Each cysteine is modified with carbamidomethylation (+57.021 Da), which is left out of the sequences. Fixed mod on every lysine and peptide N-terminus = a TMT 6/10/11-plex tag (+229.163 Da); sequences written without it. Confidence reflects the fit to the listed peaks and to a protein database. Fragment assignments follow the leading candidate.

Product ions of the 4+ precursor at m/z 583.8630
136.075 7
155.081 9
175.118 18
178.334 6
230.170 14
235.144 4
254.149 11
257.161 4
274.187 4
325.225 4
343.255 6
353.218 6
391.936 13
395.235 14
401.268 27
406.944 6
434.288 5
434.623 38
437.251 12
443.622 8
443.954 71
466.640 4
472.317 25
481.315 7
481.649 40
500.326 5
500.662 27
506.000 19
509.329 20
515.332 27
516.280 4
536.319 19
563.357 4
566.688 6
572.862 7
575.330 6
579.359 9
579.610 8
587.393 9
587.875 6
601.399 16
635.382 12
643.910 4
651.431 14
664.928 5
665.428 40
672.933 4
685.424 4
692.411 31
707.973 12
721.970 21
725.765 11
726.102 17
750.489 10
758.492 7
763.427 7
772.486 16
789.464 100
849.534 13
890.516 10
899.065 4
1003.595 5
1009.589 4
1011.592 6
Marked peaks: [(175.118, "y1 +R"), (274.187, "y2 +V"), (437.251, "y3 +Y"), (536.319, "y4 +V"), (692.411, "y6 +GV"), (789.464, "y7 +P"), (395.235, "y7^2"), (890.516, "y8 +T"), (1003.595, "y9 +L"), (601.399, "b4^2"), (401.268, "b4^3"), (665.428, "b5^2 +Q"), (443.954, "b5^3"), (721.970, "b6^2 +L"), (481.649, "b6^3"), (772.486, "b7^2 +T"), (515.332, "b7^3"), (849.534, "b9^2 +PG"), (566.688, "b9^3"), (899.065, "b10^2 +V"), (257.161, "y2-NH3"), (579.359, "p-H2O^4"), (579.610, "p-NH3^4"), (155.081, "internal-PG"), (254.149, "internal-PGV"), (353.218, "internal-PGVV"), (516.280, "internal-PGVVY"), (136.075, "Y immonium"), (230.170, "whole tag")]
Candidates:
1. KKQEQLTPGVVYVR [very high]
Calculated monoisotopic mass: 2331.4247 Da | Explained intensity: 62% | From protein: MKI67 FHA domain-interacting nucleolar phosphoprotein (NIFK, Q9BYG3) | Species: Homo sapiens | Order taken from the database: K1-E4

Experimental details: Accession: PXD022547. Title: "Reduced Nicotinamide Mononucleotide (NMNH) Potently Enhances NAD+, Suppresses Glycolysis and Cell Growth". The sample under study is from Homo sapiens. Conditions of this sample: material: cultured cells. Proteolytic enzyme: trypsin. Instrument = Orbitrap Fusion Lumos; fragmentation = HCD.